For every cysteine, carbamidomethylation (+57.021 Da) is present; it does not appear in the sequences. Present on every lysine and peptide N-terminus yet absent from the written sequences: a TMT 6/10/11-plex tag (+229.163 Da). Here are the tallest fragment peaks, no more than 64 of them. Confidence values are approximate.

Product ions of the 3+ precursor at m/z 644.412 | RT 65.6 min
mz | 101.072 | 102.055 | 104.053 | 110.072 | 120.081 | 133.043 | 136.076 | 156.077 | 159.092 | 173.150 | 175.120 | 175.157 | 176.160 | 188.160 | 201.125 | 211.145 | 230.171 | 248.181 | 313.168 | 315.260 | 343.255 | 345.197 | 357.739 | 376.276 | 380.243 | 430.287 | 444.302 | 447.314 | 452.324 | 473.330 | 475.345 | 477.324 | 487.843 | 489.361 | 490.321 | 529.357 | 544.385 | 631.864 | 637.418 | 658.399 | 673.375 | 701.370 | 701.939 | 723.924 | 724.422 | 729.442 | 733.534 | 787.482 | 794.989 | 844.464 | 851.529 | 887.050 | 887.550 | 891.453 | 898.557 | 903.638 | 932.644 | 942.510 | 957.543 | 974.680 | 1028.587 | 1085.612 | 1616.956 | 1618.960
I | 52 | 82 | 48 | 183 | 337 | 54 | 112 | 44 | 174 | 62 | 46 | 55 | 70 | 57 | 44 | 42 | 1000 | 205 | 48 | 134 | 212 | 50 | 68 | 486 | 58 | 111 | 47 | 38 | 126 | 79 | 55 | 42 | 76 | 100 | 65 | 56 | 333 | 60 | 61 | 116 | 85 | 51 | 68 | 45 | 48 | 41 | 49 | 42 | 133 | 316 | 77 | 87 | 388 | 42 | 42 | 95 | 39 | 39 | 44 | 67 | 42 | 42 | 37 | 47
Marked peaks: immonium E 102.055; whole tag 230.171; a1 315.260; b1 343.255; y1 376.276; b2 430.287; y4++ 452.324; y5++ 487.843; b3 529.357; y6++ 544.385; y8++ 637.418; b4 658.399; y9++ 701.939; b5 729.442; y2 733.534; y11++ 794.989; b6 844.464; y4 903.638; b7 957.543; y5 974.680; b8 1028.587; b9 1085.612
Sequences that fit:
#1 LSVEADIAGLKK, almost certain
Monoisotopic mass: 1930.2071 Da
Share of listed intensity explained: 52%
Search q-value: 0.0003
Residues whose order the peaks leave open: none

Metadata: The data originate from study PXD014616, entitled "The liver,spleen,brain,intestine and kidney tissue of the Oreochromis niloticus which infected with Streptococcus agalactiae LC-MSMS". Taxon: Oreochromis niloticus niloticus. Recorded for this sample: fraction: 5. The proteins were cleaved with trypsin. Instrument used: Q Exactive. Fragmentation used: HCD.